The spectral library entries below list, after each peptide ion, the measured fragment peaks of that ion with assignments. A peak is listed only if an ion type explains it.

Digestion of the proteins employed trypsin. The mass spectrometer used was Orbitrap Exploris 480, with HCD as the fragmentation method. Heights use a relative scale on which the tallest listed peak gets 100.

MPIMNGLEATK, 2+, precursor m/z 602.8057
102.05 8 immonium E
104.05 67 immonium M
129.10 36 y1-H2O
130.09 13 y1-NH3
147.11 31 y1
201.11 16 a2
229.10 18 b2
248.16 10 y2
319.20 12 y3
342.18 47 b3
448.24 10 y4
537.29 84 y10++
618.35 18 y6
732.39 45 y7
739.36 18 b7-H2O
846.41 6 y8-NH3
863.43 100 y8
976.51 55 y9
1073.57 47 y10
Match probability: 0.99

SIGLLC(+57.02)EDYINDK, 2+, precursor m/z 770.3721
102.05 10 immonium E
129.10 34 y1-H2O
130.09 9 y1-NH3
133.04 7 immonium C(cam)
136.08 30 immonium Y
143.12 23 IG-CO internal
147.11 23 y1
171.11 19 IG internal
173.13 100 a2
199.18 26 LL-CO internal
200.14 18 IN-CO internal
201.12 42 b2
227.18 16 LL internal
228.13 16 IN internal
240.14 7 b3-H2O
258.14 72 b3
262.14 6 y2
274.12 7 LC(+57.02) internal
284.20 9 IGL internal
343.23 26 a4
353.22 12 b4-H2O
371.23 30 b4
376.18 28 y3
489.27 13 y4
528.72 10 y8++
585.26 10 y9++
652.33 21 y5
767.36 20 y6
896.40 31 y7
1056.43 98 y8
1169.51 74 y9
1339.62 57 y11
Match probability: 0.99

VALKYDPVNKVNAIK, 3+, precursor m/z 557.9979
101.11 3 immonium K
129.10 100 y1-H2O
130.09 16 y1-NH3
136.08 15 immonium Y
143.12 15 a2
147.11 30 y1
171.11 18 b2
242.19 10 y2-H2O
314.21 5 y3-NH3
393.75 4 y7++
407.19 5 KYD internal
445.28 8 y4
491.81 36 y9++
501.30 5 y13+++
524.97 7 y14+++
544.35 11 y5
549.32 16 y10++
575.36 4 b5
630.85 7 y11++
672.45 5 y6
690.38 30 b6
694.90 11 y12++
706.89 5 b13++
751.45 10 y13++
786.49 24 y7
786.96 8 y14++
886.49 6 b8
982.61 9 y9
1260.71 3 y11
Match probability: 0.99

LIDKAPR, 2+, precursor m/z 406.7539
175.12 17 y1
199.18 70 a2
227.18 9 b2
236.15 4 y4++
272.17 6 y2
293.67 19 y5++
343.21 13 y3
350.21 20 y6++
471.30 27 y4
586.33 100 y5
699.42 10 y6
Match probability: 0.98